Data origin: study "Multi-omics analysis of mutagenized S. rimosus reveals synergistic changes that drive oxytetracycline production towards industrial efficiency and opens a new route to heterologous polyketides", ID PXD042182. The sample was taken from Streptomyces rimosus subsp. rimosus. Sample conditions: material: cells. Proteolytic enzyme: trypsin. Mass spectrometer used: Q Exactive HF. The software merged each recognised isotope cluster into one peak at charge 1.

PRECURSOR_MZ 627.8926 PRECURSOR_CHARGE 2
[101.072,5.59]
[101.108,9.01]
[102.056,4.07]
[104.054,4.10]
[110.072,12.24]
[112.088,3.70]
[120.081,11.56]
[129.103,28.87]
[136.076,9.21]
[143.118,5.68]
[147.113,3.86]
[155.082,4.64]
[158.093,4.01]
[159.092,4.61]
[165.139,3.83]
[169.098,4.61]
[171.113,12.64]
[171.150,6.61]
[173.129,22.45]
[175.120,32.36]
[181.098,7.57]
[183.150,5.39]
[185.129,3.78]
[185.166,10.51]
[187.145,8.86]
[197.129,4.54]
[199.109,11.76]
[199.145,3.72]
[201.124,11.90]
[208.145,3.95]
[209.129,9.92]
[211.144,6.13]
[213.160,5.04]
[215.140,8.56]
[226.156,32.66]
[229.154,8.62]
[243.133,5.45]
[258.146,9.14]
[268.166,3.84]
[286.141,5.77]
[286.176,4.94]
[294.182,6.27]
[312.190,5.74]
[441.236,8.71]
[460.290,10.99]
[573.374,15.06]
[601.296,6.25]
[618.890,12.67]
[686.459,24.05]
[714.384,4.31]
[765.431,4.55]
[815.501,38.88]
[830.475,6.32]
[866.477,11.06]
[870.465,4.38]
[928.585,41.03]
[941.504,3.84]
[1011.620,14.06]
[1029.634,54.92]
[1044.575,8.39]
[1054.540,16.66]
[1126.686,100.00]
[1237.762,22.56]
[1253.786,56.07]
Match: KPTLELLTLAR (prob. 99%)
Molecular formula: C57H103N15O16
Theoretical neutral mass: 1253.7707 Da
Matched intensity: 58%
From protein: Acryloyl-CoA reductase electron transfer subunit beta (acrA, A0ABY3ZAH2)
Protein positions: 17-27
Organism: Streptomyces rimosus
Annotated peaks: y1 = 175.120 | y4 = 460.290 | y5 = 573.374 | y6 = 686.459 | y7 = 815.501 | y8 = 928.585 | y9 = 1029.634 | y10 = 1126.686 | b2 = 226.156 | y1-NH3 = 158.093 | y9-H2O = 1011.620 | b2-H2O = 208.145 | b2-NH3 = 209.129 | a1 = 101.108 | parent-H2O++ = 618.890 | internal PT-CO = 171.113 | internal PT-H2O = 181.098 | internal LA = 185.129 | internal TL-CO = 187.145 | internal TL-H2O = 197.129 | internal PT = 199.109 | internal TL = 215.140 | internal LE = 243.133 | internal TLA-H2O = 268.166 | internal TLA = 286.176 | internal PTLE = 441.236 | imm(E) = 102.056 | imm(R-NH3) = 112.088